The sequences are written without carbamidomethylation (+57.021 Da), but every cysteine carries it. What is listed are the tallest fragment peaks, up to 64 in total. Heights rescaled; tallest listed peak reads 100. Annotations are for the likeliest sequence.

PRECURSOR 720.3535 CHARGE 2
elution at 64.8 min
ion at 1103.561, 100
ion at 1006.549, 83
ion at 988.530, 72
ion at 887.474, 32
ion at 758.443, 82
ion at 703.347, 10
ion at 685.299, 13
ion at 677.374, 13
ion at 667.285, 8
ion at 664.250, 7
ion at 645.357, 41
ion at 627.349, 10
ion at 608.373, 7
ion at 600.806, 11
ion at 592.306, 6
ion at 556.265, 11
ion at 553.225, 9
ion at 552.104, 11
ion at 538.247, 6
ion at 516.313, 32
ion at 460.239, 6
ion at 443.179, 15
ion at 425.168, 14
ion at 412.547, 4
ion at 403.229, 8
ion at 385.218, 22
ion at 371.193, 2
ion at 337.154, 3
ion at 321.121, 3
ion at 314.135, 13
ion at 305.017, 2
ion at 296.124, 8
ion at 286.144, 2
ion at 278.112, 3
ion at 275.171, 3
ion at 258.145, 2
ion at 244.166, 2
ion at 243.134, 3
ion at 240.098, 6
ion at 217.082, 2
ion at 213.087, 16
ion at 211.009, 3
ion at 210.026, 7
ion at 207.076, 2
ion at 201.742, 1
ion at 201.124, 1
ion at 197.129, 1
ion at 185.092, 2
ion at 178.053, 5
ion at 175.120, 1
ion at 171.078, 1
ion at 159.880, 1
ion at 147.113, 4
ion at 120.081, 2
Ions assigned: y1 = 147.113; PD-CO internal = 185.092; PD internal = 213.087; DT internal = 217.082; b2 = 240.098; EL internal = 243.134; y2-NH3 = 258.145; y2 = 275.171; PDT-H2O internal = 296.124; PDT internal = 314.135; b3 = 337.154; EIQ internal = 371.193; y3-H2O = 385.218; y3 = 403.229; PDTE internal = 443.179; y4 = 516.313; b5 = 553.225; PDTEL internal = 556.265; y10++ = 600.806; y5-H2O = 627.349; y5 = 645.357; b6-H2O = 664.250; PDTELE internal = 685.299; y6 = 758.443; y7 = 887.474; y8 = 988.530; y9 = 1103.561
Call: (pyro)-QQPDTELEIQQK
ID confidence: 0.99
Share of listed intensity explained: 72% | Cleavages seen: 10 of 11 | Protein: Isoleucine--tRNA ligase, mitochondrial (IARS2, Q9NSE4) | Residues: 79-90 | Species: Homo sapiens | Neutral mass: 1438.692 Da

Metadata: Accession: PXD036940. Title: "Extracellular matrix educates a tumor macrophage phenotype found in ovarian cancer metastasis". Sample: Homo sapiens. The study asks whether the tumor extracellular matrix directly educates tumor-associated macrophage phenotypes in ovarian cancer omental metastasis. Patient metastatic tissues were decellularized, and their ECM composition was profiled by ECM-focused proteomics; these profiles were grouped into ECM composition groups and related to disease score and immune cell counts. Monocytes were then cultured on the decellularized tissues. Experimental condition: clinical group: ovarian cancer metastasis; extract: ECM enrichment, urea solubilization, trypsin digest. Protease used: trypsin. Spectra were acquired on Q Exactive.